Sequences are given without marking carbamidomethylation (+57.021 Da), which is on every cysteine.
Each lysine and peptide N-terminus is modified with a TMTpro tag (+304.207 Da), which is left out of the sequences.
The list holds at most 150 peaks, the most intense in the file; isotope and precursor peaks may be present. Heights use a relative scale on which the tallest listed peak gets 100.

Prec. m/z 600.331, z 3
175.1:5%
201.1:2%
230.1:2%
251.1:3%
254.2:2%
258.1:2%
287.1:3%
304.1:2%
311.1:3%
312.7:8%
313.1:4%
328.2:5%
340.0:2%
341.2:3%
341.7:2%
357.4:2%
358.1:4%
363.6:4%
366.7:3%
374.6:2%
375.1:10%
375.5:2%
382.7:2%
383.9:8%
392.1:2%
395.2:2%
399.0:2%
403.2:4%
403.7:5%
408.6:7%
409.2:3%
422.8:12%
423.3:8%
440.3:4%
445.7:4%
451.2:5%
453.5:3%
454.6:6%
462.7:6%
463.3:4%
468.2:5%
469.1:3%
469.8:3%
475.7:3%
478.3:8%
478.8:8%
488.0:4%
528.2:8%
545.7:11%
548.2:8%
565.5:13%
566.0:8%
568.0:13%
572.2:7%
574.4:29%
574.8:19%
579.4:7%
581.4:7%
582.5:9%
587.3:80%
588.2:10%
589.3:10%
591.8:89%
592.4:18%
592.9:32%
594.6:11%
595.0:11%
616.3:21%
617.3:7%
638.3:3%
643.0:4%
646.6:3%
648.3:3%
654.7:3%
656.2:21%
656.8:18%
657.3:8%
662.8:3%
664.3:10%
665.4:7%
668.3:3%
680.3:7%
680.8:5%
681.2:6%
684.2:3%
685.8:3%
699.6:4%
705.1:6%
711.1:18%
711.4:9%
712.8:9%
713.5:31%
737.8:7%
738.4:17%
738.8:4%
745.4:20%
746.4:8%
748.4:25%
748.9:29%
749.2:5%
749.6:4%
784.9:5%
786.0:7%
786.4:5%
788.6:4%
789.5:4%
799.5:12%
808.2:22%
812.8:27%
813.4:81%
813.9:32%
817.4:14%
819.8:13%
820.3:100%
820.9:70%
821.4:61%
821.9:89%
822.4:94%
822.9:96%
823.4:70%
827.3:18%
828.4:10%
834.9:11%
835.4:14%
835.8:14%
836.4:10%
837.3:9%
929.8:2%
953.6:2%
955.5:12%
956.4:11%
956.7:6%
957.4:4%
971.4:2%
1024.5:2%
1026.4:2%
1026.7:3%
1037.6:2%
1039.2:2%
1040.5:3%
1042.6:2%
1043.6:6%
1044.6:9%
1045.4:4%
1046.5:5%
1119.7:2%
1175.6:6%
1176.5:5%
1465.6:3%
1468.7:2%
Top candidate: YRGYPIEQLAER
Probability correct: 90%
Other contenders: -
PTMs: only the fixed ones
Formula: C75[13C]7H128N20[15N]2O23
Share of listed intensity explained: 16%
Precursor neutral mass: 1797.971 Da
Ions assigned: 175.1 y1, 304.1 y2, 312.7 b2++, 375.1 y3, 422.8 b4++, 440.3 a1, 468.2 b1, 478.8 y8++, 592.4 b7++, 594.6 precursor-H2O+++, 616.3 y5, 617.3 y5 iso1, 656.2 b8++, 664.3 b3-NH3, 712.8 b9++, 745.4 y6, 746.4 y6 iso1, 748.9 b10++, 813.4 b11++, 955.5 y8, 1175.6 y10, 1176.5 y10 iso1

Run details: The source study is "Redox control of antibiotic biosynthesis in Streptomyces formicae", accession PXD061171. Sample origin: Streptomyces formicae. Proteins were proteolysed with trypsin. Mass spectrometer Orbitrap Eclipse, fragmentation CID. MS2 resolution: low (0.5 m/z tolerance).